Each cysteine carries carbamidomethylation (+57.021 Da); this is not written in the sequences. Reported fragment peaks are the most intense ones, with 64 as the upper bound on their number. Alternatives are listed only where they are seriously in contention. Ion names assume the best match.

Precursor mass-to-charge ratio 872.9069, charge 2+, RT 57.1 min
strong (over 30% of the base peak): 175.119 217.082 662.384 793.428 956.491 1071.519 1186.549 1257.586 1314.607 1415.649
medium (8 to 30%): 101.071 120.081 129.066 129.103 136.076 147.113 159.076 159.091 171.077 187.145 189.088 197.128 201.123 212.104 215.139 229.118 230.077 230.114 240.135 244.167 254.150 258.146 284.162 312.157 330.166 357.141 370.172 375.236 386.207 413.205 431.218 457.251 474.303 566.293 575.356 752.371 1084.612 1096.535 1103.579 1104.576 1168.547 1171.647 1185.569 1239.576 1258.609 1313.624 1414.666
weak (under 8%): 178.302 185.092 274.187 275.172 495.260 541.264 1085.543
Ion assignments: 175.119 y1 | 274.187 y2 | 375.236 y3 | 474.303 y4 | 575.356 y5 | 662.384 y6 | 793.428 y7 | 956.491 y8 | 1071.519 y9 | 1186.549 y10 | 1257.586 y11 | 1314.607 y12 | 1415.649 y13 | 217.082 b2 | 330.166 b3 | 431.218 b4 | 1168.547 y10-H2O | 1239.576 y11-H2O | 312.157 b3-H2O | 413.205 b4-H2O | 541.264 b6-H2O | 189.088 a2 | 101.071 int. GA-CO | 129.066 int. GA | 159.076 int. TG | 187.145 int. LT-CO | 197.128 int. LT-H2O | 201.123 int. TV | 212.104 int. TGA-H2O | 215.139 int. LT | 229.118 int. DL | 230.114 int. TGA | 136.076 imm Y
Best hit: TDLTGAN[Deamidated]DYMSTVTVR (confidence 99%)
Modifications: deamidation on N7
Calculated monoisotopic mass: 1743.7985 Da
Share of listed intensity explained: 71%
Cleavages seen: 14 of 15
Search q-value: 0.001
Observed mass: 1743.799 Da
Stretches of unproven order: T1-D2

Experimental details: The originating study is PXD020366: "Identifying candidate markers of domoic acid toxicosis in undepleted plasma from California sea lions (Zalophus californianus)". The sample was obtained from Zalophus californianus. Experimental condition: material: plasma, undepleted. enzyme=trypsin. What were the spectra measured on? Orbitrap Fusion Lumos.